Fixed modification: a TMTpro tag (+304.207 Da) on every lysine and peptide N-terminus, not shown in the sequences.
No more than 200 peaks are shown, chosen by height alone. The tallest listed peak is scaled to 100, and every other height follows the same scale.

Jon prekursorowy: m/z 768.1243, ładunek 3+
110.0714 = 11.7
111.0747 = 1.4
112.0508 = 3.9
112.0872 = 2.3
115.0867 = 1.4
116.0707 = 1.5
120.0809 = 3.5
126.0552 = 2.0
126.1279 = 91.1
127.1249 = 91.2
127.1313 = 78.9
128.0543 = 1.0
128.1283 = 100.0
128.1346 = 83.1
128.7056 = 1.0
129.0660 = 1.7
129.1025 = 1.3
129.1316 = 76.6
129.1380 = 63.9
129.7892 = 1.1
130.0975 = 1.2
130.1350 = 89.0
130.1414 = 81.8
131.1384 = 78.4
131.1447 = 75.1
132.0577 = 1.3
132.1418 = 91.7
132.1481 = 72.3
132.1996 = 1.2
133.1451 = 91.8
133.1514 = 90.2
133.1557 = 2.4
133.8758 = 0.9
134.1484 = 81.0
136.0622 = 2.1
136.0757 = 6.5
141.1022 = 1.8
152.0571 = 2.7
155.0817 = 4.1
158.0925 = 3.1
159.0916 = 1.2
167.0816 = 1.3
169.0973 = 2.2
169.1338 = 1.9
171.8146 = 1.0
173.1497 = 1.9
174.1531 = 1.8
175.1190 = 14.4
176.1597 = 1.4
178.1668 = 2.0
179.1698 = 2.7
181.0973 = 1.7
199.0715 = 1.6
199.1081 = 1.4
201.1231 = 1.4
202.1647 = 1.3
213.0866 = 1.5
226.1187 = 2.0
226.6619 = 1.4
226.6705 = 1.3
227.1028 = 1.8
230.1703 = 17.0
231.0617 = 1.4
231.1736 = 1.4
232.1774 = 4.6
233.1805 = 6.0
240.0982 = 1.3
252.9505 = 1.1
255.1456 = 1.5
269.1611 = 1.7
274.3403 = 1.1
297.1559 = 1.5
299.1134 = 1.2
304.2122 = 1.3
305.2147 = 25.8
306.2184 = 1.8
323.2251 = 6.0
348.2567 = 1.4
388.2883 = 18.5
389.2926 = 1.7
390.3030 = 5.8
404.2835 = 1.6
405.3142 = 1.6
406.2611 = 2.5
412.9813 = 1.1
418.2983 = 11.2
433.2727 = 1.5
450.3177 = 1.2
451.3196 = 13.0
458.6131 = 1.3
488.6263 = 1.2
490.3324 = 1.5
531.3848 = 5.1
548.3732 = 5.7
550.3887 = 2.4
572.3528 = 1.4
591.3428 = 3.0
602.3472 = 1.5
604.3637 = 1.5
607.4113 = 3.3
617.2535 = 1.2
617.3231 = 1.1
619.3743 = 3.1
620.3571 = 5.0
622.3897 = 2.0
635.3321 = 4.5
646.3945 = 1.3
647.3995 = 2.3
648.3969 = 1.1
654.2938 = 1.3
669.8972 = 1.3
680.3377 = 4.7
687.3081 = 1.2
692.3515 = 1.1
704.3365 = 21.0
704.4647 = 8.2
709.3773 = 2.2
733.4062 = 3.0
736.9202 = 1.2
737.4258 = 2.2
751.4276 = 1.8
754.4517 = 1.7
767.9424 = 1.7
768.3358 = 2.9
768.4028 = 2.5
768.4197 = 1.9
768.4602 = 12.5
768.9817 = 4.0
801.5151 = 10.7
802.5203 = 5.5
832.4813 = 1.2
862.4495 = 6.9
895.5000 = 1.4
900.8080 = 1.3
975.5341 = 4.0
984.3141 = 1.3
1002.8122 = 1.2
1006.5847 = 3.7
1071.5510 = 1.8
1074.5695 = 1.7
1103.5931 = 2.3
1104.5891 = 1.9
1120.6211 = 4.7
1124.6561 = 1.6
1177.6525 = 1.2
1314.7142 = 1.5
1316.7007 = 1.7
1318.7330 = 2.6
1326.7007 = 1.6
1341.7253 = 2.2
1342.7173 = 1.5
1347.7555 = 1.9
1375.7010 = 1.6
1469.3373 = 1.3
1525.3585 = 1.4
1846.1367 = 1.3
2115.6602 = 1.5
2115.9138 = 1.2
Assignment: TNDGKITYPPGVK (prob. 99%)
Modifications: only the fixed ones
Calculated mass: 2301.3514 Da
Bond coverage: 11 of 12
Source protein: Sister chromatid cohesion protein PDS5 homolog B (PDS5B, Q9NTI5)
Taxon: Homo sapiens
Precursor neutral mass: 2301.351 Da
Peak identities: 126.1279 tag reporter, 127.1249 tag reporter, 127.1313 tag reporter, 128.1283 tag reporter, 128.1346 tag reporter, 129.1316 tag reporter, 129.1380 tag reporter, 130.1350 tag reporter, 130.1414 tag reporter, 131.1384 tag reporter, 131.1447 tag reporter, 132.1418 tag reporter, 132.1481 tag reporter, 133.1451 tag reporter, 133.1514 tag reporter, 133.1557 tag reporter, 134.1484 tag reporter, 136.0757 imm(Y), 304.2122 y3²⁺, 305.2147 intact tag, 306.2184 intact tag isotope, 406.2611 b1, 451.3196 y1, 550.3887 y2, 607.4113 y3, 617.3231 b3-H2O, 619.3743 b6²⁺, 635.3321 b3, 669.8972 b7²⁺, 692.3515 b4, 704.4647 y4, 751.4276 b8²⁺, 801.5151 y5, 802.5203 y5 isotope, 1124.6561 b5

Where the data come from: Sample from Homo sapiens. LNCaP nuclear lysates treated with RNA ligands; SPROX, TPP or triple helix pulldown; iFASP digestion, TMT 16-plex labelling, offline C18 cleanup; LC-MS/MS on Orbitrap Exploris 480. Conditions of this sample: strain: LNCaP; material: nuclear lysate. The digestion used trypsin. Peptides were fragmented with HCD and the spectra were recorded on Orbitrap Exploris 480.